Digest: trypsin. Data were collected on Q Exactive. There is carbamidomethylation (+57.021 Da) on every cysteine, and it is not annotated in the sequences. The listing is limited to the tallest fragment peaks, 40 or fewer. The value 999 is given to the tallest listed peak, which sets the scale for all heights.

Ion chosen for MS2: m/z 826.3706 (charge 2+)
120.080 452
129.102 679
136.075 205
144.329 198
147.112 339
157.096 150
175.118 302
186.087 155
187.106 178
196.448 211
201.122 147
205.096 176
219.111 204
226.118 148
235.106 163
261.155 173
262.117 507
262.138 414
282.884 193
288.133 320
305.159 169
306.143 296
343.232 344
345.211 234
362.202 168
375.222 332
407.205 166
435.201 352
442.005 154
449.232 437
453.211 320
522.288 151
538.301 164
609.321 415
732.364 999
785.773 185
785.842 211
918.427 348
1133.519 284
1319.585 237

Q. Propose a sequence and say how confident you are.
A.
- FGGAADSQGEPWSTNK: near certain, 99%

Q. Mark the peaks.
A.
ion	m/z
y(6)	732.36
y(1)-H2O	129.10
b(3)	262.12
Imm-F	120.08
y(4)	449.23
y(8)	918.43
y(1)	147.11
y(10)	1133.52
y(12)	1319.59
b(2)	205.10
y(2)	261.16
y(3)	362.20
int(GGA)	186.09

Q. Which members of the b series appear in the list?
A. b2 and b3.

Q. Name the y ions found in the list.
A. y1, y2, y3, y4, y6, y8, y10 and y12.

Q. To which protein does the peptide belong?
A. Probable cysteine--tRNA ligase, mitochondrial (cars2, A0A671U8D0), residues 218 to 233.